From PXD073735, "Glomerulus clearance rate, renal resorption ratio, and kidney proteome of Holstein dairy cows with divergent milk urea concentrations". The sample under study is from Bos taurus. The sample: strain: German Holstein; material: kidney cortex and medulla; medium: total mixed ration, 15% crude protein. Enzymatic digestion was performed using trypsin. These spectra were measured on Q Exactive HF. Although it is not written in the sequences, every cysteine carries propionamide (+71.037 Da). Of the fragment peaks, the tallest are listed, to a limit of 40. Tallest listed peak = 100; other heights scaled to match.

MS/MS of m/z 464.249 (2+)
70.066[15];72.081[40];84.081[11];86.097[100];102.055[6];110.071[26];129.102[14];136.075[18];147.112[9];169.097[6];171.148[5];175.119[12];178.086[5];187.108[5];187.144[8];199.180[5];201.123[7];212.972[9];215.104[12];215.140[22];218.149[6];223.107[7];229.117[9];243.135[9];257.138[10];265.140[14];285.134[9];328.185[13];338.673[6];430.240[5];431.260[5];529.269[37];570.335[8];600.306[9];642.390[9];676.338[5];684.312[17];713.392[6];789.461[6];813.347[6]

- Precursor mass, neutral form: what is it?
  926.483 Da [(m/z − 1.00728) × 2].

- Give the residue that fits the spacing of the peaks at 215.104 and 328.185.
  The two peaks differ by 113.081; this matches leucine or isoleucine (L/I), residue mass 113.084.

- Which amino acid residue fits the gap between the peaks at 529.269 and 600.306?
  Spacing 71.037 -> alanine (A), residue mass 71.037.

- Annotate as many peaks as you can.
  y1 +R: 175.119
y5: 529.269
y5^2+: 265.140
y6 +A: 600.306
y7 +L: 713.392
b2 +VD: 215.104
b3 +L: 328.185
a2: 187.108
internal AP: 169.097
internal DL-CO: 201.123
internal DL: 229.117
immonium P: 70.066
immonium V: 72.081
immonium L/I: 86.097
immonium E: 102.055

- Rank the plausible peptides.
  * VDLAPAGER (98%)

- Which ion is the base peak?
  What appears at m/z 86.097 is immonium L/I, namely the immonium ion of leucine or isoleucine.